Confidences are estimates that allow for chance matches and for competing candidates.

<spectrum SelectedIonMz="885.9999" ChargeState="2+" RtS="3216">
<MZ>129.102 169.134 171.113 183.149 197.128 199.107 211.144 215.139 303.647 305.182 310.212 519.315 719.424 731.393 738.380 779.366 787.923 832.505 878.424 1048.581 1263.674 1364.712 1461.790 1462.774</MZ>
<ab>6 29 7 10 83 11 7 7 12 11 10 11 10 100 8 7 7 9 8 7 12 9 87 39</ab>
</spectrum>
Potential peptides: no confident match
Precursor neutral mass: 1769.985 Da

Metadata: The specimen is from Amycolatopsis mediterranei S699. Recorded for this sample: material: cells. Protein cleavage by trypsin. Tandem mass spectra were obtained on Q Exactive.